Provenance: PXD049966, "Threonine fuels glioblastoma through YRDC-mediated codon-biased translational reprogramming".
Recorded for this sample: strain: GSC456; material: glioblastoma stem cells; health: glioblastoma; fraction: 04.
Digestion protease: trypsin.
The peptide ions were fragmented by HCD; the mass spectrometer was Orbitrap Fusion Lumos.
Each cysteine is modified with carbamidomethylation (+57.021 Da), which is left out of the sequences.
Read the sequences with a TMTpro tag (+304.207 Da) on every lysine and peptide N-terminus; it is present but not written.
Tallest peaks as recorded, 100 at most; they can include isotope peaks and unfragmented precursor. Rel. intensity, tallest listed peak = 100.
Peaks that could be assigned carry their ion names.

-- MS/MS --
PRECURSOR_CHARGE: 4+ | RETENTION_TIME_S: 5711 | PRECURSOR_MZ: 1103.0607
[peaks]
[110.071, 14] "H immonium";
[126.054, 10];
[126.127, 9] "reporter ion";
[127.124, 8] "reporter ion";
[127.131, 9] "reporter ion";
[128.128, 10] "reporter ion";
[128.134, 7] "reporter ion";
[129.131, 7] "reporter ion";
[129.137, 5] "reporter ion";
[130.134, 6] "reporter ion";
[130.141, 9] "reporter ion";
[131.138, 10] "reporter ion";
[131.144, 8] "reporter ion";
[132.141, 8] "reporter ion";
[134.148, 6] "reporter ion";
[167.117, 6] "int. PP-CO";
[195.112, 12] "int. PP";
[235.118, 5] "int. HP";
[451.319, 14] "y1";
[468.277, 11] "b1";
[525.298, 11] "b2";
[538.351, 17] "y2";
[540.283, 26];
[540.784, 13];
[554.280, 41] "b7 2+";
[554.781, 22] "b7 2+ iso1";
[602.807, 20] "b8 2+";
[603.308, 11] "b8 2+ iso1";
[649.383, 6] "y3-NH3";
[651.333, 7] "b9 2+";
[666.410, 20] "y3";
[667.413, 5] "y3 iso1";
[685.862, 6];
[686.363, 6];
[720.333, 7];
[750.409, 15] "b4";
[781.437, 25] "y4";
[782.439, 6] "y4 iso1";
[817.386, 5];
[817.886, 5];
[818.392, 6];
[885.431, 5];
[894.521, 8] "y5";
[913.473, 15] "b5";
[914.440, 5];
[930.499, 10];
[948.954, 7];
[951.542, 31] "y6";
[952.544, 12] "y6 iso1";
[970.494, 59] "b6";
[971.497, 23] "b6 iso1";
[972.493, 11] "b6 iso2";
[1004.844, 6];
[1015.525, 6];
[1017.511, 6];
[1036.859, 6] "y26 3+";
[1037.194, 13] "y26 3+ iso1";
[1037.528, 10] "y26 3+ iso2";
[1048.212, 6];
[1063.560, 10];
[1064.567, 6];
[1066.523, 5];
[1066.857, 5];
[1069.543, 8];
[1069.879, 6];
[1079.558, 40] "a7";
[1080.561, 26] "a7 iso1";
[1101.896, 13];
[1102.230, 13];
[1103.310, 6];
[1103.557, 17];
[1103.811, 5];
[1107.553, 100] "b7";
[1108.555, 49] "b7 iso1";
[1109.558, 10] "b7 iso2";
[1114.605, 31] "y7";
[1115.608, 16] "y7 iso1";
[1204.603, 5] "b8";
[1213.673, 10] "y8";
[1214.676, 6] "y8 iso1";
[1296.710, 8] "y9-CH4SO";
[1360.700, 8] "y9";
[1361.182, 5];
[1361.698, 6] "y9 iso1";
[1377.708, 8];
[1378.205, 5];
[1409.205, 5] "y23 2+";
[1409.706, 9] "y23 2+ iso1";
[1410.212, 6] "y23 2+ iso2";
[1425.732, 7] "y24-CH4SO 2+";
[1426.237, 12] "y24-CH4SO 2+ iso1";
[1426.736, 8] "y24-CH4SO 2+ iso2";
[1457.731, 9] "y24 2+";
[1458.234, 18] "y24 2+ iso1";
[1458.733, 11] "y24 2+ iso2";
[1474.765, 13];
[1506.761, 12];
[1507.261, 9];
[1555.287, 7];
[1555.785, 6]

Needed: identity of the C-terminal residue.
That is lysine (K).

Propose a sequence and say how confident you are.
YGPQYGHPPPPPPPPEYGPHADSPVLM[+15.9949]VYGLDQSK
ID confidence: secure

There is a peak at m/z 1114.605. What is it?
The signal at m/z 1114.605 is annotated y7: the last 7 residues (YGLDQSK), charge 1+.

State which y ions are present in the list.
y1, y2, y3, y4, y5, y6, y7, y8, y9, y23, y24 and y26.

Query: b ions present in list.
b1, b2, b4, b5, b6, b7, b8 and b9.

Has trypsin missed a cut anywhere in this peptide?
Zero missed sites.